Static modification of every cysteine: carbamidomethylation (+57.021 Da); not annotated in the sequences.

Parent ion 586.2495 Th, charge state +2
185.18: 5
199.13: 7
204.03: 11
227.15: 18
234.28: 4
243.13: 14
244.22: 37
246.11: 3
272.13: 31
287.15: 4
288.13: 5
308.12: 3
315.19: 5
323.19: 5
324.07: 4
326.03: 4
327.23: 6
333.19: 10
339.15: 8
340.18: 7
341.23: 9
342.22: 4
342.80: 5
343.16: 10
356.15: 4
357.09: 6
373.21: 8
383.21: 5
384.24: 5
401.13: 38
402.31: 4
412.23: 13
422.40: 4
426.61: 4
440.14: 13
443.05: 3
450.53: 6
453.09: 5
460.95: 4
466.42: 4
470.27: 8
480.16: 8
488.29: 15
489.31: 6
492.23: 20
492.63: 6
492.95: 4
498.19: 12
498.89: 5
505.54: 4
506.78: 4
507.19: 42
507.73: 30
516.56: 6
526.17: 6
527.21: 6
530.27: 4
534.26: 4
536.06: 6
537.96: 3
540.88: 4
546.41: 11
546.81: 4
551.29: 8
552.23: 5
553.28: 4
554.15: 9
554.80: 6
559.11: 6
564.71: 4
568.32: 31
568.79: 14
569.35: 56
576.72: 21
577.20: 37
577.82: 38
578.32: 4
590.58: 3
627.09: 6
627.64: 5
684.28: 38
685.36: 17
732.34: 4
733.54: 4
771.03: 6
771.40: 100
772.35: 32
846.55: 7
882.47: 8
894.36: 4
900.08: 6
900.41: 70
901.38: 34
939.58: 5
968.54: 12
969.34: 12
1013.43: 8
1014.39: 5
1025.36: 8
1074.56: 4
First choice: SAIESGM(+15.99)M(+15.99)EGK (firm)
Chemical formula: C45H78N12O20S2
Calculated monoisotopic mass: 1170.4897 Da
Measured neutral mass: 1170.484 Da
Residues the ladder does not order: S1-A2, G6-M7
Fragment matches: 204.03 -> y2, 244.22 -> a3, 272.13 -> b3, 315.19 -> y3-H2O, 333.19 -> y3, 373.21 -> a4, 383.21 -> b4-H2O, 401.13 -> b4, 402.31 -> b4 isotope, 470.27 -> b5-H2O, 480.16 -> y4, 488.29 -> b5, 489.31 -> b5 isotope, 507.19 -> y9(2+), 527.21 -> b6-H2O, 577.20 -> p-H2O(2+), 684.28 -> y6, 685.36 -> y6 isotope, 771.40 -> y7, 772.35 -> y7 isotope, 882.47 -> y8-H2O, 900.41 -> y8, 901.38 -> y8 isotope, 968.54 -> b9, 1013.43 -> y9, 1014.39 -> y9 isotope, 1025.36 -> b10

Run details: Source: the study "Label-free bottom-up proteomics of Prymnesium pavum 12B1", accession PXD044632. This one is from Prymnesium parvum. Conditions of this sample: strain: 12B1; material: lyophilized cell pellet; extract: tryptic peptides (urea/SDS lysate). Enzymatic digestion was performed using trypsin. MS/MS on Orbitrap Fusion, fragmentation by CID. Fragment masses are of low resolution, good to about 0.5 m/z.